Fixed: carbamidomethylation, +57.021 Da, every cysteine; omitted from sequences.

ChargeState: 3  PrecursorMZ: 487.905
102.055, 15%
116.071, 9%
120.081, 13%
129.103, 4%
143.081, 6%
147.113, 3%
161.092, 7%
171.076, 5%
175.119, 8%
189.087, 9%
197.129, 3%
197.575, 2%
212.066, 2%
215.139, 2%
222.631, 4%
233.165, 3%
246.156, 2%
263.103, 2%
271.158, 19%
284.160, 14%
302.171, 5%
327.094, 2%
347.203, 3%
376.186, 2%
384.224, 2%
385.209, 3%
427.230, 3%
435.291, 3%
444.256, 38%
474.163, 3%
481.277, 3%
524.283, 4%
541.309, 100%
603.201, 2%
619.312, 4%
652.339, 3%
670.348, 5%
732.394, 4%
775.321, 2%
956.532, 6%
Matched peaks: 175.119 -> y1 +R; 246.156 -> y2 +A; 347.203 -> y3 +T; 444.256 -> y4 +P; 222.631 -> y4^2+; 541.309 -> y5 +P; 271.158 -> y5^2+; 670.348 -> y6 +E; 189.087 -> b2 +ST; 302.171 -> b3 +L; 427.230 -> y4-NH3; 524.283 -> y5-NH3; 652.339 -> y6-H2O; 171.076 -> b2-H2O; 284.160 -> b3-H2O; 775.321 -> b7-NH3; 161.092 -> a2; 197.129 -> internal-TL-H2O; 215.139 -> internal-TL; 263.103 -> internal-FD; 376.186 -> internal-LFD; 102.055 -> imm. E; 120.081 -> imm. F
Interpretation: STLFDNNEPPTAR
P(correct): 99%
Other possibilities: none found
PTMs: none
Chemical formula: C62H96N18O23
Cleavages seen: 8 of 12
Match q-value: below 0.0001
Source protein: Sorting nexin MVP1 (SMACR_02076, A0A8S8ZVA5)
Observed mass: 1460.693 Da
Order taken from the database: S1-T2, F4-N7

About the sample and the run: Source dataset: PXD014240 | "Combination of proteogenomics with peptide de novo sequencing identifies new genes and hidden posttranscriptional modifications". The sample comes from Sordaria macrospora. Sample details: strain: R19027 (wild type); genotype: wild type; genome: PRJNA391581; material: mycelium; time: 7 days; medium: BMM liquid medium; method: trypsin digestion, pH 8. Enzymatic digestion was performed using trypsin.